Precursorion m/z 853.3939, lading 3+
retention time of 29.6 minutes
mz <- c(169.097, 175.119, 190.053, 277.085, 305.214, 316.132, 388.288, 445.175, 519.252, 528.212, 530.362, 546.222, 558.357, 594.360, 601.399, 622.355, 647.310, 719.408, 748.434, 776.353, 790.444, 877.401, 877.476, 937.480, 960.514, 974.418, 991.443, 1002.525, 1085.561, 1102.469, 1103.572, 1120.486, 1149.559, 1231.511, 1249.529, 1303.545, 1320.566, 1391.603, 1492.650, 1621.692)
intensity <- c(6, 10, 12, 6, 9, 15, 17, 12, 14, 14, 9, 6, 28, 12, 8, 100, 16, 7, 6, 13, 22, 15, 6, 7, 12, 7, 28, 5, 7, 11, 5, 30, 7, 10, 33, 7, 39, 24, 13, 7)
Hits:
1) (ac)-M(ox)K(tmtpro)PAM(ox)ETAAEENTEQSQER | 99%
Modified residues: acetylation on the N-terminus, oxidation on M1, a TMTpro tag on K2 and oxidation on M5; Elemental formula: C96[13C]7H169N27[15N]2O42S2; Theoretical neutral mass: 2557.1597 Da; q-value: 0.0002; Residues the ladder does not order: S16-E18
Peak labels:
169.10: internal-PA
175.12: y(1)
190.05: b(1)
277.09: internal-M(ox)E
305.21: intact tag
316.13: internal-PAM(ox)
445.18: internal-PAM(ox)E
519.25: y(4)
530.36: internal-K(tmtpro)P
546.22: internal-PAM(ox)ET
558.36: b(2)-CH4SO
594.36: a(2)
601.40: internal-K(tmtpro)PA
622.36: b(2)
647.31: y(5)
719.41: b(3)
748.43: internal-K(tmtpro)PAM(ox)
776.35: y(6)
790.44: b(4)
877.40: y(7)
937.48: b(5)
974.42: y(8)-NH3
991.44: y(8)
1002.53: b(6)-CH4SO
1102.47: y(9)-H2O
1103.57: b(7)-CH4SO
1120.49: y(9)
1149.56: b(7)-H2O
1231.51: y(10)-H2O
1249.53: y(10)
1303.55: y(11)-NH3
1320.57: y(11)
1391.60: y(12)
1492.65: y(13)
1621.69: y(14)

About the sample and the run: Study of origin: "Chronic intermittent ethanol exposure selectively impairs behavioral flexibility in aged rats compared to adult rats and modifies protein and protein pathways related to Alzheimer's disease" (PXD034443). Biological source: Rattus norvegicus. Experimental condition: material: hippocampus; time: aged (70 weeks old at start); tmt mix: ethanol gavage and water gavage rats; fraction: 24. Peptides were produced with trypsin as the protease. The spectra were recorded on Q Exactive HF.